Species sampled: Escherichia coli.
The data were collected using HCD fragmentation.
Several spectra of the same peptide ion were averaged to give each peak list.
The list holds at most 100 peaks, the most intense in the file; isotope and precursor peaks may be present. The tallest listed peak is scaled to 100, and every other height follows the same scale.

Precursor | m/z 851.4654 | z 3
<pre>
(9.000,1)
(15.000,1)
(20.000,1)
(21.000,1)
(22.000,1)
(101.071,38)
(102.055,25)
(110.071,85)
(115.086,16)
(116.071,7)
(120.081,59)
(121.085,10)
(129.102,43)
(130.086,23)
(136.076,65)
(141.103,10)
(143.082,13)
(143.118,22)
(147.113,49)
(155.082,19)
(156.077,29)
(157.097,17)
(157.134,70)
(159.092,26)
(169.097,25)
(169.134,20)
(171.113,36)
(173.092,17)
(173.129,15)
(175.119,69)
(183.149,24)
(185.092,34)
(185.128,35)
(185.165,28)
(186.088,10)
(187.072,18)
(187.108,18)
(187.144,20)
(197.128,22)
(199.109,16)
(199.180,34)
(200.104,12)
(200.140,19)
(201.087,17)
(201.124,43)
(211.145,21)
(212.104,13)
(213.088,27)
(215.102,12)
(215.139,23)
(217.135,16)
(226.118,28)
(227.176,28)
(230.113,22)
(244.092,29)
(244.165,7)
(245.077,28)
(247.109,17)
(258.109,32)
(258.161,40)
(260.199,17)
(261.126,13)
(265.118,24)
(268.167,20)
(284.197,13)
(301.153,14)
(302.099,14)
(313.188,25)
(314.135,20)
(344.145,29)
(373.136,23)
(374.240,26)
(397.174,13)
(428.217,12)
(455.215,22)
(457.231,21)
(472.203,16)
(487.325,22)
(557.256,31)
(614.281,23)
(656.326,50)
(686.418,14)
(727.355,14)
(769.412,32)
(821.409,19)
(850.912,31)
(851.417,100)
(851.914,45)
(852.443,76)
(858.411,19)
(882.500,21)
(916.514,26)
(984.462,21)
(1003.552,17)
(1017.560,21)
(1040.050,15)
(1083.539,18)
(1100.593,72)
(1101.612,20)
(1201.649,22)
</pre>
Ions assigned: 147.113: y1; 260.199: y2; 374.240: y3; 487.325: y4; 244.165: y4^2; 686.418: y6; 916.514: y8; 1003.552: y9; 1100.593: y10; 1201.649: y11; 185.128: b2; 313.188: b3; 428.217: b4; 557.256: b5; 656.326: b6; 769.412: b7; 882.500: b8; 129.102: y1-H2O; 130.086: y1-NH3; 157.134: a2; 258.109: internal AAD; 284.197: internal LVA; 301.153: internal TAQ; 314.135: internal PSE; 344.145: internal DEV; 373.136: internal QDE; 457.231: internal DEVI; 472.203: internal QDEV; 614.281: internal PSETAQ; 101.071: imm(Q); 102.055: imm(E); 1101.612: y10+i
Possible peptides:
  AIQDEVILVAADLTPSETAQLNLK | high
Elemental formula: C112H190N28O39; Calculated mass: 2551.3745 Da; Order taken from the database: A1-I2, V9-L13, E17-T18, A19-Q20